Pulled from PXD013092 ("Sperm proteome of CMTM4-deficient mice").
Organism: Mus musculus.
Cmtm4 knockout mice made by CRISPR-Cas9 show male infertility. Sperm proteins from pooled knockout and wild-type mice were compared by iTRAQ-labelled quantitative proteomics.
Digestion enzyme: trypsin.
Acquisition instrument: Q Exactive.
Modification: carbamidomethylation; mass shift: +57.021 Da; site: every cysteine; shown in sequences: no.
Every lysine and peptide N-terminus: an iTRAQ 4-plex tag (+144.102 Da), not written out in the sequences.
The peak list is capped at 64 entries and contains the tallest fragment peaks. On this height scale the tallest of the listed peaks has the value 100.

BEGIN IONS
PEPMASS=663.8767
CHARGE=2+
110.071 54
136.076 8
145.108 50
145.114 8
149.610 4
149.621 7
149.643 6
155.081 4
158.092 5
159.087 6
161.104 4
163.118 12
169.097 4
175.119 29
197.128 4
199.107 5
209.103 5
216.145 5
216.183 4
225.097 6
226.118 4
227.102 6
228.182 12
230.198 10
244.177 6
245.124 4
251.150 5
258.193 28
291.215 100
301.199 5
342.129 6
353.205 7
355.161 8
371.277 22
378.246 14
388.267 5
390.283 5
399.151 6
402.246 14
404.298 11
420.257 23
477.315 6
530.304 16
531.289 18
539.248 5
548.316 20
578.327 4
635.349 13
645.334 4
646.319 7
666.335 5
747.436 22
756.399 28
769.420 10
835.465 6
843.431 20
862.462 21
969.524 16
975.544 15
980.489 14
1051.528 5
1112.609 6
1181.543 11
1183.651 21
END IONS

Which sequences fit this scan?
- VFTTVGSAEK (0.99)

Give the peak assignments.
- 291.215: y1
- 420.257: y2
- 578.327: y4
- 635.349: y5
- 835.465: y7
- 244.177: b1
- 402.246: y2-18
- 216.183: a1
- 145.108: cleaved tag

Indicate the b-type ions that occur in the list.
b1.

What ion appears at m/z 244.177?
The signal at m/z 244.177 corresponds to b1, namely the first residue (V), charge 1+.

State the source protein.
Fatty acid synthase (Fasn, P19096), residues 1688 to 1697.